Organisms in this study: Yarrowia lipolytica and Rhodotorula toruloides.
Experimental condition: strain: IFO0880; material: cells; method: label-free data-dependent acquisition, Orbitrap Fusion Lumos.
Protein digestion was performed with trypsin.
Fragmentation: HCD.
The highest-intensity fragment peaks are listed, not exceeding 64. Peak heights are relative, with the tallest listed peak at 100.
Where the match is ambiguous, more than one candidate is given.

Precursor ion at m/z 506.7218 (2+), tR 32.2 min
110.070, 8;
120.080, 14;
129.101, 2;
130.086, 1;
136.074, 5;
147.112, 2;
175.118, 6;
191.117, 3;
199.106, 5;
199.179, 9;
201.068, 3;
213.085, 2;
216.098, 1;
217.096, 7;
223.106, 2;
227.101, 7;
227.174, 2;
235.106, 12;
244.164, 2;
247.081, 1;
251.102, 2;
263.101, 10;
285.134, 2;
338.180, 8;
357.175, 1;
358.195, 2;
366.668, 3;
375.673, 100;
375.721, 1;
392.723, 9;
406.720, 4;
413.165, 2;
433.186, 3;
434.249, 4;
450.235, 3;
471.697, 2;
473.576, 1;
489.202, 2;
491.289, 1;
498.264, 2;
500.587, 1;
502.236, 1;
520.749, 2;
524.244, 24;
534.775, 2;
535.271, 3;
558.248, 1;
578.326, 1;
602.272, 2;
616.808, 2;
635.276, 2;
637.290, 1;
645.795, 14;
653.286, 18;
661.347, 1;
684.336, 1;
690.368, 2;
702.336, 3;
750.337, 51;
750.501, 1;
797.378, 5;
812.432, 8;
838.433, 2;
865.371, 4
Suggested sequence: FDPEGEYR
Confidence: 99%
Calculated monoisotopic mass: 1011.4298 Da | Explained intensity: 67% | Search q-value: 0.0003 | Residues whose order the peaks leave open: G5-E6
Annotated peaks: y1 = 175.118, y2 = 338.180, y4 = 524.244, y5 = 653.286, y6 = 750.337, y6^2+ = 375.673, y7 = 865.371, y7^2+ = 433.186, b2 = 263.101, y5-H2O = 635.276, y6-H2O^2+ = 366.668, a2 = 235.106, int(PE-CO) = 199.106, int(DP) = 213.085, int(PE) = 227.101, int(PEGE) = 413.165, imm. F = 120.080, imm. Y = 136.074